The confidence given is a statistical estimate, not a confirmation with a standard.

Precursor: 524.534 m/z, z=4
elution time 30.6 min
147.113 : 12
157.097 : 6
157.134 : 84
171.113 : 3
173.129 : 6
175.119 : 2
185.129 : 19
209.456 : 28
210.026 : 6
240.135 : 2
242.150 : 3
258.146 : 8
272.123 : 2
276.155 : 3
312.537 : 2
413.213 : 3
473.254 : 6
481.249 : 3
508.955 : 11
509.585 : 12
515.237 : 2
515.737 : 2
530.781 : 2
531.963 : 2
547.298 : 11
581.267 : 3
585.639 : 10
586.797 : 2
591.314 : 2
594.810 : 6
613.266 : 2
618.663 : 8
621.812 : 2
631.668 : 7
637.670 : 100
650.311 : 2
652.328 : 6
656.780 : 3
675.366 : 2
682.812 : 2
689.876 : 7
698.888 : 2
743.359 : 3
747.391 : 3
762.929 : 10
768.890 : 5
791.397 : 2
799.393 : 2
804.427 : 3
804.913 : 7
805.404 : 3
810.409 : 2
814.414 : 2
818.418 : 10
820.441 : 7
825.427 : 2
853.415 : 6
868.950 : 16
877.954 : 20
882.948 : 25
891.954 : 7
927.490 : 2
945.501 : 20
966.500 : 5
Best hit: AIGVDN(deam)GRGPVLPSRETVEK [0.90]
Calculated mass: 2094.1069 Da; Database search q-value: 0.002; Taxon: Synechocystis sp.; Neutral mass: 2094.107 Da; Stretches of unproven order: G7-L12, P13-V18
Peak assignments: 147.113 -> y1; 276.155 -> y2; 945.501 -> y8; 473.254 -> y8^2+; 762.929 -> y14^2+; 508.955 -> y14^3+; 820.441 -> y15^2+; 547.298 -> y15^3+; 877.954 -> y16^2+; 585.639 -> y16^3+; 927.490 -> y17^2+; 618.663 -> y17^3+; 637.670 -> y18^3+; 675.366 -> y19^3+; 185.129 -> b2; 242.150 -> b3; 258.146 -> y2-H2O; 868.950 -> y16-H2O^2+; 966.500 -> b19-NH3^2+; 157.134 -> a2; 157.097 -> internal GV; 171.113 -> internal IG; 272.123 -> internal GVD

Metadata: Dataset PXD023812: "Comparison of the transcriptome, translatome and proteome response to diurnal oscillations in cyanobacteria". Sample source (organism): Synechocystis sp. PCC 6803 substr. GT-I. The sample: strain: PCC 6803 substrain GT-I; material: cells; medium: BG-11; setting: turbidostat photobioreactor, artificial day-night light regime, 7% CO2. The proteins were cleaved with trypsin. Peptides were fragmented with HCD and the spectra were recorded on Q Exactive HF.